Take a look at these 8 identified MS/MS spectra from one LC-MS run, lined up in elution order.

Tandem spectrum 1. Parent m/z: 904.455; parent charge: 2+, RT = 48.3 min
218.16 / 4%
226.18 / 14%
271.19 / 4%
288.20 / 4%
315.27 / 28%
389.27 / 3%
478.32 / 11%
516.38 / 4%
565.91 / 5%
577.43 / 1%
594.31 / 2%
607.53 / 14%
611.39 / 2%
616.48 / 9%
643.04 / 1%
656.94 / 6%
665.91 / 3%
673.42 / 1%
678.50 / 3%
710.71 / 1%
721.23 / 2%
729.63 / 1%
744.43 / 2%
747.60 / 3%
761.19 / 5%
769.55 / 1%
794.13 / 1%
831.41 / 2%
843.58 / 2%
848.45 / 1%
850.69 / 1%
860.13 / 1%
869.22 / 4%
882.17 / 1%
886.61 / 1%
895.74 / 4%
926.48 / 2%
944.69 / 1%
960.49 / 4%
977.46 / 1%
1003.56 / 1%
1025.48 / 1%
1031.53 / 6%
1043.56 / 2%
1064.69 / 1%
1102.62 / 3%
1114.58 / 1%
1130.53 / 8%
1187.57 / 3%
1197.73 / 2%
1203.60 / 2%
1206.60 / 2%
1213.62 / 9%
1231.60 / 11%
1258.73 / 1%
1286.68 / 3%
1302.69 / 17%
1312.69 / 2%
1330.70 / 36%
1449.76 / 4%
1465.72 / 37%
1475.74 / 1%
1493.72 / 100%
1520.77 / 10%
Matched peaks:
y(2) +KA 218.16
y(3) +P 315.27
y(4) +Y 478.32
y(5) +V 577.43
y(6) +T 678.50
y(14) 1520.77
y(14)^2+ 761.19
b(2) +MR 288.20
b(5) +PPE 611.39
b(8) +GYE 960.49
b(9) +A 1031.53
b(9)^2+ 516.38
b(10) +V 1130.53
b(10)^2+ 565.91
b(11) +T 1231.60
b(11)^2+ 616.48
b(12) +V 1330.70
b(12)^2+ 665.91
b(13) +Y 1493.72
b(13)^2+ 747.60
b(2)-NH3 271.19
b(5)-NH3 594.31
b(11)-H2O 1213.62
b(11)-H2O^2+ 607.53
b(12)-H2O 1312.69
b(13)-H2O 1475.74
a(10) 1102.62
a(11) 1203.60
a(12) 1302.69
a(13) 1465.72
p-H2O^2+ 895.74
Best match: MRPPEGYEAVTVYPKA
Certainty: 99%
Lower-ranked matches: none found

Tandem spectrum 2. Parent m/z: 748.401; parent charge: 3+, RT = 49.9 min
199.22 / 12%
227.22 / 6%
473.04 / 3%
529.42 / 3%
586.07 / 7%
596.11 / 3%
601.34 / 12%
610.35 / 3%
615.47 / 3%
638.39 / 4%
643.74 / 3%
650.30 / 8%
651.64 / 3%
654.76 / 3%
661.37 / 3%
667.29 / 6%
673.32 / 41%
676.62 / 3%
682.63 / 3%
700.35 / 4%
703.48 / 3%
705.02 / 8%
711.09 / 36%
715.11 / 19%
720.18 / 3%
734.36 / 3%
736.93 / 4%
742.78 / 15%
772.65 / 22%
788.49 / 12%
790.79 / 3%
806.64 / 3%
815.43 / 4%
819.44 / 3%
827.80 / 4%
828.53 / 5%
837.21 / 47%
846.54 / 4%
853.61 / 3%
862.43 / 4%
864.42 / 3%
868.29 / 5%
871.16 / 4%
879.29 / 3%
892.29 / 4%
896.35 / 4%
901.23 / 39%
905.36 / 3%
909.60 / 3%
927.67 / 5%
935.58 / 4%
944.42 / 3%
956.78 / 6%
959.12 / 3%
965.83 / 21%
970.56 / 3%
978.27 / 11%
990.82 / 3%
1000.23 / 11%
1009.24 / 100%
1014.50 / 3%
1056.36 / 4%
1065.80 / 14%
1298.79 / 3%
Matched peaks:
y(7) 788.49
y(9)^2+ +LR 529.42
y(10)^2+ +L 586.07
y(12)^2+ +EE 715.11
y(13)^2+ +D 772.65
y(14)^2+ +E 837.21
y(15)^2+ +K 901.23
y(15)^3+ 601.34
y(16)^2+ +E 965.83
y(17)^2+ +S 1009.24
y(17)^3+ 673.32
y(18)^2+ +L 1065.80
y(18)^3+ 711.09
b(2) +IL 227.22
b(6) 700.35
b(7) +D 815.43
y(17)-H2O^2+ 1000.23
a(2) 199.22
p-H2O^3+ 742.78
Best match: ILSEKEDEELLRPVTTSQR
Certainty: 99%
Lower-ranked matches: none found

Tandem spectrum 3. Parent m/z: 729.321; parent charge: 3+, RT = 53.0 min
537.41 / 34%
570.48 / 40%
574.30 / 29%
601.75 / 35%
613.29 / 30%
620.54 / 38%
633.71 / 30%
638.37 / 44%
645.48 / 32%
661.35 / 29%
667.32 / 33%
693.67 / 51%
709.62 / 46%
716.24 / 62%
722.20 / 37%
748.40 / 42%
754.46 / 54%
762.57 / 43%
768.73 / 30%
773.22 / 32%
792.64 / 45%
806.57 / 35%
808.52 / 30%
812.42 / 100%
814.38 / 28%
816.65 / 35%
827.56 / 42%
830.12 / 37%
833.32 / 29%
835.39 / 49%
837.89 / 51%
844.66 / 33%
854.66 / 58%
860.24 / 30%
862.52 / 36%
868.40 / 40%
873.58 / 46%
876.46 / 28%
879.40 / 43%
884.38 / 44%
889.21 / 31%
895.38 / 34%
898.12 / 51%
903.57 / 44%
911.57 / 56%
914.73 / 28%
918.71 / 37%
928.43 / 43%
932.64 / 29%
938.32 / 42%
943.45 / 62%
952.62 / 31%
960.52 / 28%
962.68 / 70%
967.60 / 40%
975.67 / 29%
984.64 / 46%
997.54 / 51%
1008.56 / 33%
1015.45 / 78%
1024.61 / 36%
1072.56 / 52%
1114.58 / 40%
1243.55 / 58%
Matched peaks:
y(6) 638.37
y(8) +SS 812.42
y(9) +M 943.45
y(10) +E 1072.56
y(18)^2+ 984.64
b(8) 868.40
b(9) +F 1015.45
b(10) +V 1114.58
b(11) +E 1243.55
b(17)^2+ 918.71
y(18)-H2O^2+ 975.67
Best match: SMSSMKESFVEMSSTSVM[Oxidation]GK
Certainty: 85%
Lower-ranked matches: none found

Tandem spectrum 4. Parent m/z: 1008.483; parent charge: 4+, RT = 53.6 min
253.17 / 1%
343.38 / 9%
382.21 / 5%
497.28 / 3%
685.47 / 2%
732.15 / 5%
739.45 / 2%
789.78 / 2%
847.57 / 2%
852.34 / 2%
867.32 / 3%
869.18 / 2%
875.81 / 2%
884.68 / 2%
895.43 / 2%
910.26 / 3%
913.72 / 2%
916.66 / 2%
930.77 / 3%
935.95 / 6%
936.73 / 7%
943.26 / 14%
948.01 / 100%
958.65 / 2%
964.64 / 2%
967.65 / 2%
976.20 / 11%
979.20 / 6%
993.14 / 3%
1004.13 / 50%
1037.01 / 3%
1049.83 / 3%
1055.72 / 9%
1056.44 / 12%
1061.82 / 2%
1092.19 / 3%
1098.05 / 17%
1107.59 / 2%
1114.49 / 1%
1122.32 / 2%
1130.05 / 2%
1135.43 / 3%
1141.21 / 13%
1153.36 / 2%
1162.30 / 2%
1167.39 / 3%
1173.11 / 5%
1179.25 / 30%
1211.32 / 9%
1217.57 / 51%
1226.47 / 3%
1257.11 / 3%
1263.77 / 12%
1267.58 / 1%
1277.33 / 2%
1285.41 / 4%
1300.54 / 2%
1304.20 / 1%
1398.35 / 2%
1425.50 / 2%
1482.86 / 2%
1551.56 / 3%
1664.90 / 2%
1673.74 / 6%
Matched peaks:
y(6) 685.47
y(6)^2+ 343.38
y(16)^2+ 910.26
y(25)^3+ 935.95
y(29)^3+ 1055.72
y(32)^3+ +NQQ 1179.25
y(33)^3+ +D 1217.57
b(3) +MLH 382.21
b(4) +D 497.28
b(6) +NQ 739.45
b(7) +Q 867.32
b(11) 1226.47
b(23)^2+ 1285.41
b(30)^2+ 1673.74
y(33)-H2O^3+ 1211.32
b(20)-H2O^2+ 1098.05
p-H2O^4+ 1004.13
Best match: MLHDNQQGSSQPRQSGSFKVLQDMVSEESDGRPVTR
Certainty: 90%
Lower-ranked matches: none found

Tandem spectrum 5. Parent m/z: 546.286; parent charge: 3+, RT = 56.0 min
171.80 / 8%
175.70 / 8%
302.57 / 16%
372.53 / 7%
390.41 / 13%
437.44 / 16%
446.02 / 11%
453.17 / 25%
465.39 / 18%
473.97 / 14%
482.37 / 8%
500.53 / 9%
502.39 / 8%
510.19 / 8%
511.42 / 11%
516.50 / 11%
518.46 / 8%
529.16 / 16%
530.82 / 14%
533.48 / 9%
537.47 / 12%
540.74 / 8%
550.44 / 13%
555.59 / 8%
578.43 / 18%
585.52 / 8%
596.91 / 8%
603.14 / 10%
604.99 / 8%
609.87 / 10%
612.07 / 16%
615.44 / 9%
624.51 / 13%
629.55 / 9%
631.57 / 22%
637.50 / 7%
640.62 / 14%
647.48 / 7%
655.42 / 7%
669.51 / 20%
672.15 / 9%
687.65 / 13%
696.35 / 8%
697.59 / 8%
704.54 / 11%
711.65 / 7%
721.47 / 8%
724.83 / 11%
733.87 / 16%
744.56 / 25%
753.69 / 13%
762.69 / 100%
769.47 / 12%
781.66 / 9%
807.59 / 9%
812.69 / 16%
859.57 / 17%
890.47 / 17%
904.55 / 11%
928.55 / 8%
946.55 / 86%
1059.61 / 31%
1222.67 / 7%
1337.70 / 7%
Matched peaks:
y(4) 516.50
y(5) +D 631.57
y(6) +L 744.56
y(7) +D 859.57
y(8) +S 946.55
y(8)^2+ 473.97
y(9) +I 1059.61
y(10) +Y 1222.67
y(10)^2+ 612.07
y(11) +D 1337.70
y(11)^2+ 669.51
y(12)^2+ +E 733.87
y(13)^2+ +G 762.69
b(5) 578.43
p-H2O^3+ 540.74
Best match: IGEDYISDLDQLKK
Certainty: 99%
Lower-ranked matches: none found

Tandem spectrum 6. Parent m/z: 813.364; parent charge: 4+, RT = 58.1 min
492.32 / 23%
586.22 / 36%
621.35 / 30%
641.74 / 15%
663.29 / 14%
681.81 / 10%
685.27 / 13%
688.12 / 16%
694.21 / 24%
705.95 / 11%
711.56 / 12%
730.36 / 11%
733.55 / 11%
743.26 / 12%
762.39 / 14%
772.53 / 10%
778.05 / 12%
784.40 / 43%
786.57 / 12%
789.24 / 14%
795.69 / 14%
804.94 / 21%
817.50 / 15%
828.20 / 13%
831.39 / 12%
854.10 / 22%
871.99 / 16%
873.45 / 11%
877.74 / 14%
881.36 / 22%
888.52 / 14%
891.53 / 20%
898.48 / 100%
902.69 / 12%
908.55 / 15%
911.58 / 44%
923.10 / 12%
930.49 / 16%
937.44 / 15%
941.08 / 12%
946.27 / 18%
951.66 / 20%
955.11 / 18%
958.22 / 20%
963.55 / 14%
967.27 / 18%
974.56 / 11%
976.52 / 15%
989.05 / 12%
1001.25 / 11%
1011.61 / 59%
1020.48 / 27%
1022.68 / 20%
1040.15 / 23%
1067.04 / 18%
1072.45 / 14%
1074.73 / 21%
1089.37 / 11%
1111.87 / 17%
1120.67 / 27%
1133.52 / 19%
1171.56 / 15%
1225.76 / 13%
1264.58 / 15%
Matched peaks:
y(4) 492.32
y(5) +E 621.35
y(6) +Y 784.40
y(7) +N 898.48
y(8) +I 1011.61
y(9) +C[Carbamidomethyl] 1171.56
y(9)^2+ 586.22
b(5) 663.29
b(6) +V 762.39
b(8) +EE 1020.48
b(9) +L 1133.52
b(10) +M 1264.58
b(14)^2+ 854.10
b(15)^2+ +D 911.58
b(16)^2+ +S 955.11
b(19)^2+ +NGC[Carbamidomethyl] 1120.67
Best match: M[Oxidation]KEEEVEELMKGQEDSNGC[Carbamidomethyl]INYEAFVR
Certainty: 99%
Lower-ranked matches: none found

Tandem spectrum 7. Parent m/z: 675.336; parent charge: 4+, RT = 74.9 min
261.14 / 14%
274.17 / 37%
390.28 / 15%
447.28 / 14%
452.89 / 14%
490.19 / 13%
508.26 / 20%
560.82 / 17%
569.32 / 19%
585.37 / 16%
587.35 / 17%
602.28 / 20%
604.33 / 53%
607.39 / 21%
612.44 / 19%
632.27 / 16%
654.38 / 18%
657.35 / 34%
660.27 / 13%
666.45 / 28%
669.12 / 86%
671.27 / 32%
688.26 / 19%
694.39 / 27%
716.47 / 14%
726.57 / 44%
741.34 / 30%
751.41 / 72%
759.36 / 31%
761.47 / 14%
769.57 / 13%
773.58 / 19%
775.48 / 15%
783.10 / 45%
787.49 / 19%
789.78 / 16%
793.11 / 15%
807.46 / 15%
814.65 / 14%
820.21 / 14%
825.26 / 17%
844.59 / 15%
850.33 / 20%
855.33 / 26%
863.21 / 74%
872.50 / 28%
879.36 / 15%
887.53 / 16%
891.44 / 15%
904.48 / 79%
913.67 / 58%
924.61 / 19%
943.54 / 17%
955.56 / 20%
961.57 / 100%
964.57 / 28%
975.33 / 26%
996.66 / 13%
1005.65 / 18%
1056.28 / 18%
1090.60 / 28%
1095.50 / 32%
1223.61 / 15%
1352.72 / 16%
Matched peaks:
y(2) +VR 274.17
y(4) +TD 490.19
y(5) +N 604.33
y(6) +F 751.41
y(7) +V 850.33
y(8) +N 964.57
y(9) +M 1095.50
y(10) +K 1223.61
y(10)^2+ 612.44
y(11) +E 1352.72
y(12)^2+ +V 726.57
y(13)^2+ +L 783.10
y(14)^2+ +C[Carbamidomethyl] 863.21
y(15)^2+ +T 913.67
y(17)^2+ +AL 1005.65
y(18)^2+ +T 1056.28
b(6) 587.35
b(7) +T 688.26
b(8) +A 759.36
b(9) +L 872.50
b(17)^2+ 924.61
y(15)-H2O^2+ 904.48
y(17)-H2O^2+ 996.66
b(6)-H2O 569.32
b(8)-H2O 741.34
b(10)-H2O 955.56
b(15)-H2O^2+ 793.11
Best match: VGEATETALTC[Carbamidomethyl]LVEKMNVFNTDVR via the M+1 peak
Certainty: 90%
Lower-ranked matches: none found

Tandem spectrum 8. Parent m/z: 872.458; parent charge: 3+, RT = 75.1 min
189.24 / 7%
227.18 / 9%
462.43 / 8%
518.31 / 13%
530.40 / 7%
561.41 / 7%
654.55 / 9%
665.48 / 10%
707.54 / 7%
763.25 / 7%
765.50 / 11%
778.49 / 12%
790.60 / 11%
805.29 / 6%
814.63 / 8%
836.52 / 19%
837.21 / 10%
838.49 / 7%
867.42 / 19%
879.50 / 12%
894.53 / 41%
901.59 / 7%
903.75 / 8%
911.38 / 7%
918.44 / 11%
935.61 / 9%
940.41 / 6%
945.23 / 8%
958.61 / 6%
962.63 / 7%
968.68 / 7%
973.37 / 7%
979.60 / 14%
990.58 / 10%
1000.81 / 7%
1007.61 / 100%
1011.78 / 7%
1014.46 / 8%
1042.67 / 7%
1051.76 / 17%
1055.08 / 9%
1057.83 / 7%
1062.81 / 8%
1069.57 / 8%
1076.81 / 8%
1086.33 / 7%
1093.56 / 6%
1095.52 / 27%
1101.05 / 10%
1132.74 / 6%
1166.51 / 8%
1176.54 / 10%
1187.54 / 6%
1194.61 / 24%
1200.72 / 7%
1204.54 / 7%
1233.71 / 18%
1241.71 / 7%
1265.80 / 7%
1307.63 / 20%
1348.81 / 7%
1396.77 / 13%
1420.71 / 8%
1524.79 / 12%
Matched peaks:
y(2) +LG 189.24
b(8) 765.50
b(9) +E 894.53
b(10) +I 1007.61
b(12) +PE 1233.71
b(13) +Y 1396.77
b(14) +Q 1524.79
b(15)^2+ +F 836.52
b(19)^2+ 1051.76
b(20)^2+ +V 1101.05
b(10)-NH3 990.58
b(19)-H2O^2+ 1042.67
a(10) 979.60
Best match: KGPAPSNLEIPEYQFISDDVILLG
Certainty: 90%
Lower-ranked matches: none found

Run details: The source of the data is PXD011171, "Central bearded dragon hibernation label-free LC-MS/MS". Taxon: Pogona vitticeps. The proteins were cleaved with trypsin. Spectra were acquired on Orbitrap Fusion Lumos. Fragments were measured at unit resolution, so match them within 0.5 m/z.